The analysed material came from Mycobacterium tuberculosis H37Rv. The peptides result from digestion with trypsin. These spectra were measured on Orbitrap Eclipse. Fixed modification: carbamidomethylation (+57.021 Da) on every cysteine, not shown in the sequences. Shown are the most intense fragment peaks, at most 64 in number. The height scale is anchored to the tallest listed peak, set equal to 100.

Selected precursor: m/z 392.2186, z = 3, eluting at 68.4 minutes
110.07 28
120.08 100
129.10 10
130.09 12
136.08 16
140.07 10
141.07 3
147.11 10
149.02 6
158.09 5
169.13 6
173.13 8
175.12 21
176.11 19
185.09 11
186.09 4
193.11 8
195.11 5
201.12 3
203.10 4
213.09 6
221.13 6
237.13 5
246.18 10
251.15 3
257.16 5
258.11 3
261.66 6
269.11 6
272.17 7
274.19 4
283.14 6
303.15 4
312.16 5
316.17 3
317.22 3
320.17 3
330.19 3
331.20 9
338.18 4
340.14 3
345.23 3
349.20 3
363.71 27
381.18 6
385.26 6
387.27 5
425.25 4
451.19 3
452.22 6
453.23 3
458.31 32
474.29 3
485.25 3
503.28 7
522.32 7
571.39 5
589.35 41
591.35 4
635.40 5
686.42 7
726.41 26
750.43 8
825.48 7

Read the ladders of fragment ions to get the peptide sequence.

A precursor at m/z 392.2186 with charge 3+ means a neutral mass of 1173.634 Da.

y series, read from the C-terminus, starting from water plus a proton (19.018):
y1 175.12: +156.10 = R
y2 274.19: +99.07 = V
y3 387.27: +113.08 = L/I
y4 458.31: +71.04 = A
y5 589.35: +131.04 = M
y6 726.41: +137.06 = H
y7 825.48: +99.07 = V
Taking the last y ion from MH+ leaves 349.16 = perhaps W + Y (order unknown)

Result: (349.16 Da)VHMALVR, incomplete where a mass is shown. Mass does not tell L from I, so L stands for either.

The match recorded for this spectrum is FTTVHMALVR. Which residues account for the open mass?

FTT accounts for the 349.16 gap (calc. 349.164).
Whole peptide: calculated 1173.633 Da, measured 1173.634.

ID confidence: confident
Peak identities: 110.07 immonium H; 120.08 immonium F; 158.09 y1-NH3; 173.13 internal-TV-CO; 175.12 y1; 185.09 internal-TT-H2O; 201.12 internal-TV; 203.10 internal-TT; 221.13 a2; 237.13 internal-VH; 257.16 y2-NH3; 269.11 internal-HM; 274.19 y2; 320.17 internal-TVH-H2O; 338.18 internal-TVH; 340.14 internal-HMA; 363.71 y6²⁺; 387.27 y3; 453.23 internal-HMAL; 458.31 y4; 589.35 y5; 726.41 y6; 825.48 y7